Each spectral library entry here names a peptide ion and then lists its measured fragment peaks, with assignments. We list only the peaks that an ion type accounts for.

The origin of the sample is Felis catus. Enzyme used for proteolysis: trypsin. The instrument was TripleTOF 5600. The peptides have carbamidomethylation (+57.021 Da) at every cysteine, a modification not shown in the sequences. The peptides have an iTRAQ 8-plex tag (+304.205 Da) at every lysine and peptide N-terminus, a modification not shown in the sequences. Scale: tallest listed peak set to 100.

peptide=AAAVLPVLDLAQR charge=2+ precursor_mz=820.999
```text
175.120;32 = y1
305.214;21 = tag ion
374.218;11 = y3
376.247;82 = b1
447.281;31 = b2
487.299;100 = y4
490.327;10 = a3
518.329;34 = b3
602.332;9 = y5
617.387;64 = b4
730.477;34 = b5
911.537;54 = y8
1024.619;37 = y9
1123.678;20 = y10
1194.743;20 = y11
1265.752;35 = y12
```
Confidence: 0.99

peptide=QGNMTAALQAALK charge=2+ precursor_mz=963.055
```text
433.274;88 = b1
451.323;100 = y1
564.404;42 = y2
604.334;40 = b3
735.363;49 = b4
817.522;23 = y5-NH3
818.400;31 = b5-H2O
834.529;52 = y5
836.413;44 = b5
890.430;24 = b6-NH3
947.629;30 = y6
978.500;72 = b7
1089.693;23 = y8
1091.581;22 = b8
1190.746;28 = y9
1219.633;37 = b9
1361.689;49 = b11
1474.784;30 = b12
1474.835;38 = y12-H2O
```
Confidence: 0.99

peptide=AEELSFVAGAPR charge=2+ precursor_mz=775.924
```text
175.117;5 = y1
255.143;9 = y2-NH3
272.170;3 = y2
376.243;15 = b1
400.223;2 = y4
471.267;3 = y5
505.290;5 = b2
606.340;2 = a3
634.330;6 = b3
747.417;4 = b4
804.443;6 = y8
917.516;8 = y9
963.507;2 = b6-H2O
981.519;3 = b6
1046.560;9 = y10
1080.599;2 = b7
1175.597;12 = y11
1208.648;3 = b9
1550.850;100 = prec
```
Confidence: 0.99

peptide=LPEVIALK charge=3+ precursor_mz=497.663
```text
305.211;9 = tag ion
390.301;9 = a1
418.294;100 = b1
451.316;72 = y1
547.366;4 = y2-NH3
564.395;24 = y2
635.437;23 = y3
644.388;67 = b3
743.458;40 = b4
748.514;4 = y4
```
Confidence: 0.99